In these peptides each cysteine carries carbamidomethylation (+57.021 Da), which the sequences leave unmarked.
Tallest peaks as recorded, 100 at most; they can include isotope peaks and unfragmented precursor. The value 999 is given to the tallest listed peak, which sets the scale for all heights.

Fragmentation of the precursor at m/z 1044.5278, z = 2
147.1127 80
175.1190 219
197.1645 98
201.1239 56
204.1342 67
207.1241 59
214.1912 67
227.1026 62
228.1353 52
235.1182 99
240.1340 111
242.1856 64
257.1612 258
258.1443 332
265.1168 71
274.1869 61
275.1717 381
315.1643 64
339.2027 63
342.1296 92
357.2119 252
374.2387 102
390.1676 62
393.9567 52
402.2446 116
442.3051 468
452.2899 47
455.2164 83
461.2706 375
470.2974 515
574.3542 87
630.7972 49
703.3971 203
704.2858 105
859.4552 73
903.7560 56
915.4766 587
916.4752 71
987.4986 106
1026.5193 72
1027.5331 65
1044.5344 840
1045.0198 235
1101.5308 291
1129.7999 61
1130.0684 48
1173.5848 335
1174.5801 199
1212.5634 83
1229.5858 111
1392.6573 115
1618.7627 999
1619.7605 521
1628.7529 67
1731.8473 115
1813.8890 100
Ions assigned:
147.1127 y1
275.1717 y2
374.2387 y3
461.2706 y4
574.3542 y5
703.3971 y6
915.4766 y8
1101.5308 y10
1229.5858 y11
1392.6573 y12
1618.7627 y14
1731.8473 y15
242.1856 b2
357.2119 b3
470.2974 b4
859.4552 b7
987.4986 b8
1173.5848 b10
1813.8890 b16
257.1612 y2-H2O
258.1443 y2-NH3
1212.5634 y11-NH3
339.2027 b3-H2O
452.2899 b4-H2O
1026.5193 b9-H2O
214.1912 a2
442.3051 a4
201.1239 IS internal
227.1026 PE internal
228.1353 VQ internal
315.1643 SVQ internal
342.1296 EPD internal
390.1676 PEY internal
455.2164 DLPE internal
704.2858 PEYQGE internal
916.4752 y8 isotope
1174.5801 b10 isotope
1619.7605 y14 isotope
Best match: KIDLPEYQGEPDEISVQK, 99%
PTMs: none
Molecular formula: C92H146N22O33
Error: -0.6 ppm
Matched intensity: 76%
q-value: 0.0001
Order not shown by the fragments: K1-I2, P5-E6, G9-E10, P11-D12

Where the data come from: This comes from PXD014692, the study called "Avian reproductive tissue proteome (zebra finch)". Biological source: Taeniopygia guttata. The study characterises the germline-restricted chromosome (GRC) of the zebra finch and tests whether GRC-linked gene paralogs are translated. Testes from seven males and ovaries from two females were analysed by gel-fractionated shotgun proteomics, searching for peptides specific to GRC-linked versus autosomal paralogs. Sample details: run type: fraction series; extract: RIPA buffer protein extract, SDS-PAGE in-gel tryptic digest. The proteins had been digested by trypsin. The instrument was Q Exactive, and the fragmentation method was HCD.